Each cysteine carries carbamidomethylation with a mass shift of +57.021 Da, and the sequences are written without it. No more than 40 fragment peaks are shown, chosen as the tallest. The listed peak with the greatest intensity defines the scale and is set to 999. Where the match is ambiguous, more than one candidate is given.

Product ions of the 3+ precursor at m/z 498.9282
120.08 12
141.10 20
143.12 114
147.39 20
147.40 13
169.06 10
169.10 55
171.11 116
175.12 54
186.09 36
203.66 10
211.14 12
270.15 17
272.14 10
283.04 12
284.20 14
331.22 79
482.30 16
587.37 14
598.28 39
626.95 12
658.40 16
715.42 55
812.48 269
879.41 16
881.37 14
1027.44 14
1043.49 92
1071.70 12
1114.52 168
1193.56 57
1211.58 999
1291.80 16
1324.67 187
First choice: AVIPAFSFESDRR
Conf.: 99%
Calculated mass: 1493.7627 Da | Mass error: +0.1 ppm | Share of listed intensity explained: 77% | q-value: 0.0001 | Source protein: non-specific serine/threonine protein kinase (LOC113505113, A0A7E5WRM7) | Residues: 872-884 | Precursor neutral mass: 1493.763 Da | Residues the ladder does not order: A1-V2, F6-D11
Annotated peaks:
120.08 immonium F
141.10 PA-CO internal
143.12 a2+
169.10 PA internal
171.11 b2+
175.12 y1+
211.14 IP internal
272.14 DR internal
284.20 b3+
331.22 y2+
879.41 y7-NH3+
1043.49 y8+
1114.52 y9+
1193.56 y10-H2O+
1211.58 y10+
1324.67 y11+

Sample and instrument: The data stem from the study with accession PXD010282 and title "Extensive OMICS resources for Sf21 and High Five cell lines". Species in the dataset: Spodoptera frugiperda and Trichoplusia ni. Experimental condition: strain: High Five; material: cells; extract: tryptic peptides, high pH reversed-phase prefractionated; method: MaxQuant Andromeda peak list, HCD FTMS. Proteins were proteolysed with trypsin. The software merged each recognised isotope cluster into one peak at charge 1.